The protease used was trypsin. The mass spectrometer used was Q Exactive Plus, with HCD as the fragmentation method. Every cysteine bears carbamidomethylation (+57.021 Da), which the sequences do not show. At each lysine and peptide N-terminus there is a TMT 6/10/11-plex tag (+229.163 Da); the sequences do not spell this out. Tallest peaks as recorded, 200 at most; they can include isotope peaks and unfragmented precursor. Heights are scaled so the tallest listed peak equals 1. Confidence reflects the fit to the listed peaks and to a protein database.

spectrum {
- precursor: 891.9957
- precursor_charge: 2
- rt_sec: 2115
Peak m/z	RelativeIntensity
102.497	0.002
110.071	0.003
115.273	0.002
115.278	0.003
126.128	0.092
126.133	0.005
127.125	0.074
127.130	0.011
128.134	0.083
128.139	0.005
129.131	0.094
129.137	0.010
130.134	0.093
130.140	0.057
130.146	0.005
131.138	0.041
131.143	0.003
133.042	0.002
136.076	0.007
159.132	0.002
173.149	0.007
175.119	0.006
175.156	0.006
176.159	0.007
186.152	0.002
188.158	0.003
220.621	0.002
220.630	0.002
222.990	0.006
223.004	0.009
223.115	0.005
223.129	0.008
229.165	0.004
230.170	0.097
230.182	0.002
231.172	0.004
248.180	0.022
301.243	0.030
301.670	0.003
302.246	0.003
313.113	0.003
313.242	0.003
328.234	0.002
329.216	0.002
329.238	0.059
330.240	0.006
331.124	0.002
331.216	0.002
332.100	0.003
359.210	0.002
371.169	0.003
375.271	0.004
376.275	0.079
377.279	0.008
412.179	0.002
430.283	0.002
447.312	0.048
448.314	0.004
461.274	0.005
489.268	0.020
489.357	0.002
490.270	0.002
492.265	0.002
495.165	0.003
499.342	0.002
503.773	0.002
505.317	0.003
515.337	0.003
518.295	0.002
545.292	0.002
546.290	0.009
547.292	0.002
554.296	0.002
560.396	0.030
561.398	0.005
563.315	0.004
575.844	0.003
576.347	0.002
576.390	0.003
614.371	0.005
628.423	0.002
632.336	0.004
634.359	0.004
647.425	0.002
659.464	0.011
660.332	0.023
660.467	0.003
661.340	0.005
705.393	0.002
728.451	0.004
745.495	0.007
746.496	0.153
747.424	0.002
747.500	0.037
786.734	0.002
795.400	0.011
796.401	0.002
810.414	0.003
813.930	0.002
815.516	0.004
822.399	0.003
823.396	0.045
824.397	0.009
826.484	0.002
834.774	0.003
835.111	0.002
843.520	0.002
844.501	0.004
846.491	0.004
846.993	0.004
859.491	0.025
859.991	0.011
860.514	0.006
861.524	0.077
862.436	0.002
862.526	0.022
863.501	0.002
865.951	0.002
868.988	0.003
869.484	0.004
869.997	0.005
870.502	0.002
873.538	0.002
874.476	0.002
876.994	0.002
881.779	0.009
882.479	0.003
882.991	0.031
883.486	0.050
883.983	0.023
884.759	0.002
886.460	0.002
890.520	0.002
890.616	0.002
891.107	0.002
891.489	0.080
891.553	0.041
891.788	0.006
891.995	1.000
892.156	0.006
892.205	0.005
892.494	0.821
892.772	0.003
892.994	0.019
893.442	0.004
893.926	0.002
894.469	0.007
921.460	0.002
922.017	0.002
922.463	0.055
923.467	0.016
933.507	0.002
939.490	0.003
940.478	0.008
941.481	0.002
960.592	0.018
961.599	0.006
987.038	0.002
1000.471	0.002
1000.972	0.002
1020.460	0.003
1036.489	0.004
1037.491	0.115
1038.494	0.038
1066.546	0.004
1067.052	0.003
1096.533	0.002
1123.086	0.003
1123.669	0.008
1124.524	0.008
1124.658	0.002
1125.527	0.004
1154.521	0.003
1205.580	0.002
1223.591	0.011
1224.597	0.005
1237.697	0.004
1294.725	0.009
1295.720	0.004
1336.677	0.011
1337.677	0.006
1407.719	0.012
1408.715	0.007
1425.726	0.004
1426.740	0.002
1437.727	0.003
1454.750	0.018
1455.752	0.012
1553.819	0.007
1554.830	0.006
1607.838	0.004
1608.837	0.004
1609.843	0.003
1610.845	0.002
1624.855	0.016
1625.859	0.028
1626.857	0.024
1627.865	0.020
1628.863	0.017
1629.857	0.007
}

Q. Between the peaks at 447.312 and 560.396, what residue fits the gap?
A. The gap is 113.084, which matches leucine or isoleucine (L/I), residue mass 113.084.

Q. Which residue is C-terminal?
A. Lysine (K).

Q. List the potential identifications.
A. VCGNYVN[Deamidated]SVLAK 99%

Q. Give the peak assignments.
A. 126.13 [tag reporter], 126.13 [tag reporter], 127.13 [tag reporter], 127.13 [tag reporter], 128.13 [tag reporter], 128.14 [tag reporter], 129.13 [tag reporter], 129.14 [tag reporter], 130.13 [tag reporter], 130.14 [tag reporter], 130.15 [tag reporter], 131.14 [tag reporter], 131.14 [tag reporter], 133.04 [Imm-C(cam)], 136.08 [Imm-Y], 230.17 [intact tag], 231.17 [intact tag isotope], 301.24 [a1+], 302.25 [a1+ isotope], 329.24 [b1+], 330.24 [b1+ isotope], 332.10 [internal-CGN], 376.28 [y1+], 377.28 [y1+ isotope], 430.28 [y2-NH3+], 447.31 [y2+], 448.31 [y2+ isotope], 461.27 [a2+], 489.27 [b2+], 490.27 [b2+ isotope], 495.17 [internal-CGNY], 518.30 [a3+], 546.29 [b3+], 547.29 [b3+ isotope], 560.40 [y3+], 561.40 [y3+ isotope], 632.34 [a4+], 659.46 [y4+], 660.33 [b4+], 660.47 [y4+ isotope], 661.34 [b4+ isotope], 746.50 [y5+], 747.50 [y5+ isotope], 795.40 [a5+], 796.40 [a5+ isotope], 823.40 [b5+], 824.40 [b5+ isotope], 843.52 [y6-H2O+], 844.50 [y6-NH3+], 861.52 [y6+], 862.53 [y6+ isotope], 882.99 [prec-H2O++], 883.49 [prec-NH3++], 883.98 [prec-NH3++ isotope], 892.00 [prec++], 892.49 [prec++ isotope], 892.99 [prec++ 2nd isotope], 894.47 [a6+], 922.46 [b6+], 923.47 [b6+ isotope], 960.59 [y7+], 961.60 [y7+ isotope], 1020.46 [b7-NH3+], 1037.49 [b7+], 1038.49 [b7+ isotope], 1096.53 [a8+], 1124.52 [b8+], 1125.53 [b8+ isotope], 1205.58 [b9-H2O+], 1223.59 [b9+], 1224.60 [b9+ isotope], 1237.70 [y9+], 1294.73 [y10+], 1295.72 [y10+ isotope], 1336.68 [b10+], 1337.68 [b10+ isotope], 1407.72 [b11+], 1408.72 [b11+ isotope], 1437.73 [y11-NH3+], 1454.75 [y11+], 1455.75 [y11+ isotope]

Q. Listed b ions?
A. b1, b2, b3, b4, b5, b6, b7, b8, b9, b10 and b11.

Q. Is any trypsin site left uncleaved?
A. Missed sites: 0.

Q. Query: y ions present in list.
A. y1, y2, y3, y4, y5, y6, y7, y9, y10 and y11.

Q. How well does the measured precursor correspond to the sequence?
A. A theoretical m/z of 891.9949 puts the error at +1.0 ppm.